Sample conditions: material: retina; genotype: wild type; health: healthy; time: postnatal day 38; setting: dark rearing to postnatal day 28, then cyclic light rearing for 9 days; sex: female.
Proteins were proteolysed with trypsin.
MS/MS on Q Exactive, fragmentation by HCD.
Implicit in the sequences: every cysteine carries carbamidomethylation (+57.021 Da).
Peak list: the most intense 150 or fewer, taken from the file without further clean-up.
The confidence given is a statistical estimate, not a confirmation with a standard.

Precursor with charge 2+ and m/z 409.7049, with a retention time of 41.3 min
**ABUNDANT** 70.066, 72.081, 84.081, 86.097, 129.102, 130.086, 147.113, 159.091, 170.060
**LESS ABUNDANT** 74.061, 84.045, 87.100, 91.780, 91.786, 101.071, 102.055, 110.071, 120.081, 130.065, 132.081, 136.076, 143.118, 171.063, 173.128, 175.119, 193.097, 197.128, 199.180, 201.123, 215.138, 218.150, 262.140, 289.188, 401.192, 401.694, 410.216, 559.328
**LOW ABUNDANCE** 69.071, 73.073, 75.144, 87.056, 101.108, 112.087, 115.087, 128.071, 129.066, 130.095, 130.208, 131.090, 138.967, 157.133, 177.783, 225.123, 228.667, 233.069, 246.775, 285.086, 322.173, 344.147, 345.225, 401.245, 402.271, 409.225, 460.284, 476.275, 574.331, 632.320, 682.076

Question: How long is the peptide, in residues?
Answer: Number of residues: 7.

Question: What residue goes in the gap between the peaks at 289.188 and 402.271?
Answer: The peaks are 113.083 apart, matching leucine or isoleucine (L/I) with residue mass 113.084.

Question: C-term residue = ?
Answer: That is lysine (K).

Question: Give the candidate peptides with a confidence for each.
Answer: WDDLAAK
Estimated confidence: 0.99

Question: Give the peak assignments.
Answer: 147.113 is y1, 218.150 is y2, 289.188 is y3, 402.271 is y4, 632.320 is y6, 129.102 is y1-H2O, 130.086 is y1-NH3, 201.123 is y2-NH3, 401.192 is parent-NH3++, 344.147 is int DDL, 84.081 is Imm-K-NH3, 86.097 is Imm-L/I, 101.108 is Imm-K, 159.091 is Imm-W, 87.100 is Imm-L/I 13C, 131.090 is y1-NH3 13C, 401.694 is parent-NH3++ 13C

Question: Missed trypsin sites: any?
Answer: No, none.

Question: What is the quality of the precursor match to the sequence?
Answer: The calculated m/z comes out at 409.7058, for an error of -2.2 ppm.

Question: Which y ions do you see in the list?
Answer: y1, y2, y3, y4 and y6.